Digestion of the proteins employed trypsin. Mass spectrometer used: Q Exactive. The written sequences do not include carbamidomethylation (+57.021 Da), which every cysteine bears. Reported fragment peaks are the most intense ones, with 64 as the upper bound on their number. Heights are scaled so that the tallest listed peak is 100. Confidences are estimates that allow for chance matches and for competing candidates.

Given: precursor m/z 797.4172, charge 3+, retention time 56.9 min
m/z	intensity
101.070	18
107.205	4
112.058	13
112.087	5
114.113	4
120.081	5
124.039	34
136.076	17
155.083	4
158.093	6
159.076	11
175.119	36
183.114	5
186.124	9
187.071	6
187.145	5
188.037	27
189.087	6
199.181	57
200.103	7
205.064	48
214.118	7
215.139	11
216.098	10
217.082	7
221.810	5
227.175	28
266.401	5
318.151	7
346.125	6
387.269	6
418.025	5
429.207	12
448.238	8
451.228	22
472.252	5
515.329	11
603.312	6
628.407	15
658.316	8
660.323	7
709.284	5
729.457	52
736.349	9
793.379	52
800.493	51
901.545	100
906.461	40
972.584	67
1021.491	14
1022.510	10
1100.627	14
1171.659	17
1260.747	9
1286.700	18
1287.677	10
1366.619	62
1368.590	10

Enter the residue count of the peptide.
Number of residues: 23.

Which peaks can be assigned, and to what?
101.07 (imm Q), 112.09 (imm R-NH3), 158.09 (y1-NH3), 159.08 (int(TG)), 175.12 (y1), 186.12 (int(NV-CO)), 187.07 (int(DA)), 187.15 (int(LT-CO)), 200.10 (int(AQ)), 205.06 (b2), 214.12 (int(NV)), 215.14 (int(LT)), 216.10 (int(SQ)), 318.15 (b3), 387.27 (y3), 429.21 (int(VSQN)), 515.33 (y4), 628.41 (y5), 658.32 (b7-H2O), 729.46 (y6), 800.49 (y7), 901.55 (y8), 972.58 (y9), 1100.63 (y10), 1171.66 (y11), 1286.70 (y12)

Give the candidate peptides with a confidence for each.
{"GM[+15.9949]LTGTVSQNVDAQATATLQVLR": 0.99}